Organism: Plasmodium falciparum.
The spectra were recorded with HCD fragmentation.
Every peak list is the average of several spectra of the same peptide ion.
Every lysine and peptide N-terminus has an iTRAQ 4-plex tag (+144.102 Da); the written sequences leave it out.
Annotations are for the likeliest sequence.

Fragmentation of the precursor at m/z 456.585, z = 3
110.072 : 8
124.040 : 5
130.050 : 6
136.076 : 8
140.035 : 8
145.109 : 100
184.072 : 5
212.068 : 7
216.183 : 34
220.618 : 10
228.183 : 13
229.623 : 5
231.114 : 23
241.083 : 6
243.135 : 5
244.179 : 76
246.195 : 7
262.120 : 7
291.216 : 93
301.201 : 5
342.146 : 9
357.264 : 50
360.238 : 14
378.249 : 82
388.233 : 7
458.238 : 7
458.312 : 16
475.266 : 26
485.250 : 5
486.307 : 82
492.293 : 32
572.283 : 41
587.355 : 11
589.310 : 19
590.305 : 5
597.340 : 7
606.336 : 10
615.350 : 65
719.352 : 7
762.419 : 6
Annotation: 145.109 is whole tag; 216.183 is a1; 243.135 is int LE; 244.179 is b1; 262.120 is int FN; 291.216 is y1; 357.264 is b2; 360.238 is y2-H2O; 378.249 is y2; 458.312 is a3; 475.266 is y3-NH3; 486.307 is b3; 492.293 is y3; 587.355 is a4; 589.310 is y4-NH3; 590.305 is y4-NH3 iso1; 597.340 is b4-H2O; 606.336 is y4; 615.350 is b4; 762.419 is b5
ID: VLEEFNNSK (0.99)
PTMs: only the fixed ones | Molecular formula: C55[13C]6H98N14[15N]2O19 | Theoretical neutral mass: 1366.7336 Da | Matched intensity: 80% | Backbone bonds with an ion: 8 of 8 | Residues whose order the peaks leave open: none